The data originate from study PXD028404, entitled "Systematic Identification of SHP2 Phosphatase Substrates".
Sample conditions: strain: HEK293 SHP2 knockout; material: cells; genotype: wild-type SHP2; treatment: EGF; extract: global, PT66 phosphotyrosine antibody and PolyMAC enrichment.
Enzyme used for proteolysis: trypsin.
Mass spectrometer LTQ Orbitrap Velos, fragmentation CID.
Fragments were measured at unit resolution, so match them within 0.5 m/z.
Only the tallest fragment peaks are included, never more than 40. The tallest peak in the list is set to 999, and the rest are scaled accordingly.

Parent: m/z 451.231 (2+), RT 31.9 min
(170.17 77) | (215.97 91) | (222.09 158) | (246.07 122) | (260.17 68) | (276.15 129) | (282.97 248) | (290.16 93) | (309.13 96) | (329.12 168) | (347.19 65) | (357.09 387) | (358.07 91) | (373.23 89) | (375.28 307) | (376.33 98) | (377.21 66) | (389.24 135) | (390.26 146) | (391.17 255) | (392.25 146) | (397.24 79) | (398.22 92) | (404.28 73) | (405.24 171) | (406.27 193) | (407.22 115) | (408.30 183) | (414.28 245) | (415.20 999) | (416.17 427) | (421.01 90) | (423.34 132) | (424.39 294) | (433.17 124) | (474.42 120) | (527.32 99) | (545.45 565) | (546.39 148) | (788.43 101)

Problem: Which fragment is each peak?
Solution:
* 545.45 = y(5)
* 357.09 = b(2)
* 375.28 = y(3)
* 329.12 = a(2)
* 546.39 = y(5) M+1
* 276.15 = y(2)
* 474.42 = y(4)
* 788.43 = y(6)
* 527.32 = b(4)
* 376.33 = y(3) M+1
* 358.07 = b(2) M+1

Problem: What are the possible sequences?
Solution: LY(ph)AVVTR
Match confidence: 98%

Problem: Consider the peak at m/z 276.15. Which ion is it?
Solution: At m/z 276.15 the ion is y(2), which denotes the last 2 residues (TR), charge 1+.

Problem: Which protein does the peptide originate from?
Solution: Tyrosine-protein kinase Lyn (LYN, P07948), residues 305 to 311.

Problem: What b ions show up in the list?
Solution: b2 and b4.